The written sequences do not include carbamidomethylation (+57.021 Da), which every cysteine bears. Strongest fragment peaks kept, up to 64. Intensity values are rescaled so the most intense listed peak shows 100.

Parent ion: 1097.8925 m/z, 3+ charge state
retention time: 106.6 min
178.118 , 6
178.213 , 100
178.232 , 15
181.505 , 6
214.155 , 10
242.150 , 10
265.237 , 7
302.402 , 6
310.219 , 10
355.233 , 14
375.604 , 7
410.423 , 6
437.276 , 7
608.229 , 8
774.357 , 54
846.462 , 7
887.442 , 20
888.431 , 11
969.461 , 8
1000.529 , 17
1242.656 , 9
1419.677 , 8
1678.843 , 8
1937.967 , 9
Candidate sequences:
#1 QILVGDIGDTVEDPYTSFVK[GG]LLPLNDCR: 90%
Modifications: a diglycine remnant of ubiquitin on K20
Elemental formula: C145H231N37O48S
Theoretical neutral mass: 3290.6493 Da
Error: +1.9 ppm
Explained intensity: 41%
Residues whose order the peaks leave open: Q1-I2, G5-V19, P23-R28
Fragment assignments: a2 (214.155), b2 (242.150), b3 (355.233), b4-NH3 (437.276), y6 (774.357), y7 (887.442), y8 (1000.529), y9 (1242.656), y24 2+ (1419.677)

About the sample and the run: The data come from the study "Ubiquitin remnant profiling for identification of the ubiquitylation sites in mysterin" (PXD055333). Taxon: Homo sapiens. Experimental condition: strain: HEK293T; material: cells; genotype: mysterin RZ finger mutant (H4509A) overexpression; extract: K-ε-GG ubiquitin remnant peptide enrichment. Digestion: trypsin. Instrument = Orbitrap Fusion Lumos; fragmentation = HCD.